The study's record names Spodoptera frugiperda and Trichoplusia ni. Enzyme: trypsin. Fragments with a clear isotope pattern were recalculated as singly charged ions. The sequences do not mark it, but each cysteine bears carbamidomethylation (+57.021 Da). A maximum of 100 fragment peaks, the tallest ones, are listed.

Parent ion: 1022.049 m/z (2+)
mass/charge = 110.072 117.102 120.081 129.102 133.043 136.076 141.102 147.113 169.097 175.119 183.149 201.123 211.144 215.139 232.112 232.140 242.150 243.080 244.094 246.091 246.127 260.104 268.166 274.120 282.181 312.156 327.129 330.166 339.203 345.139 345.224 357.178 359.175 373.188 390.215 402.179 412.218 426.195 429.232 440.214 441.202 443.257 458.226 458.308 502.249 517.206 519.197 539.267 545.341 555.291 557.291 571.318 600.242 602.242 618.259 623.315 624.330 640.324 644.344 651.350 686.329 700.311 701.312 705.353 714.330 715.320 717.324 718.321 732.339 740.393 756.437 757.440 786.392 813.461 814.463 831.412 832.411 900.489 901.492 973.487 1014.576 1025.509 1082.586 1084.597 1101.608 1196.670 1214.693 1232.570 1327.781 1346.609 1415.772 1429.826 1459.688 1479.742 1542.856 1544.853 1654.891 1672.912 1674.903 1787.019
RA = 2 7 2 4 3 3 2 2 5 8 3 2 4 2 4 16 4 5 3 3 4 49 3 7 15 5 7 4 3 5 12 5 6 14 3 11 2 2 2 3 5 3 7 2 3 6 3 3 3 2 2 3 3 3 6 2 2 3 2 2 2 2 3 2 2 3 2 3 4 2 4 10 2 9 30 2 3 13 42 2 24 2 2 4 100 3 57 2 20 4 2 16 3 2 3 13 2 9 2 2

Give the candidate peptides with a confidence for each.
{"VCIQDTLISLSGPNSIIGR": "99%"}

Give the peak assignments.
133.043 is immonium C(cam); 175.119 is y1; 232.112 is a2; 232.140 is y2; 260.104 is b2; 345.224 is y3; 373.188 is b3; 458.308 is y4; 545.341 is y5; 717.324 is b6; 756.437 is y7; 813.461 is y8; 900.489 is y9; 1082.586 is y11-H2O; 1196.670 is y12-NH3; 1542.856 is y15

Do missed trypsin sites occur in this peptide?
It has none.

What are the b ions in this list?
b2, b3 and b6.